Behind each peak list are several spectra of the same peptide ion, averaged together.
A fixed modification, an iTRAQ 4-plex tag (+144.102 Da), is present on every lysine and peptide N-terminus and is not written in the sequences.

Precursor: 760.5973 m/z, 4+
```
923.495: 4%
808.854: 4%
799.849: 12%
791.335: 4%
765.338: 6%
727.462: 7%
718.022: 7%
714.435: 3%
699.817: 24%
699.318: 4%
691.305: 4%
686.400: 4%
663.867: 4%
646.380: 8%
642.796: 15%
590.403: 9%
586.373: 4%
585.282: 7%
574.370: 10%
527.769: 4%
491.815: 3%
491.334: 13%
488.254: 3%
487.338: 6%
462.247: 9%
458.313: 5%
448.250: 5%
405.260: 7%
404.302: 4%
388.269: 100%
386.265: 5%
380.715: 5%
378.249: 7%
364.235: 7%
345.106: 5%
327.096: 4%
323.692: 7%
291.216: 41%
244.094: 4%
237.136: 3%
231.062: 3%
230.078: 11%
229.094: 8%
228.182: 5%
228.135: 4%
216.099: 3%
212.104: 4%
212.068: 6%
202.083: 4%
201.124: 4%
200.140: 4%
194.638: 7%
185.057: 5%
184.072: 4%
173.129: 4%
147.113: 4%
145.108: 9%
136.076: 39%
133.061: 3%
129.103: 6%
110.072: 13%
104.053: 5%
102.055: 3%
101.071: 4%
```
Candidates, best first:
1. KNDNYMDDNMSIDDNDNYSVPK	0.99
Monoisotopic mass: 3038.3599 Da | Share of listed intensity explained: 65% | Bond coverage: 13 of 21
Marked peaks:
imm(M): 104.053
imm(Y): 136.076
tag ion: 145.108
int. SI-CO: 173.129
y2 2+: 194.638
int. SI: 201.124
int. ND-CO: 202.083
int. ND: 230.078
int. DD: 231.062
y1: 291.216
b3 2+: 323.692
int. DDN: 345.106
b4 2+: 380.715
y2: 388.269
b5 2+: 462.247
y3: 487.338
b6 2+: 527.769
y4: 574.370
b7 2+: 585.282
b8 2+: 642.796
b3: 646.380
b9-NH3 2+: 691.305
b9 2+: 699.817
b10 2+: 765.338
b11-H2O 2+: 799.849
b11 2+: 808.854
b5: 923.495

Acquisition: The sample comes from Plasmodium falciparum. Fragment ions were generated by HCD.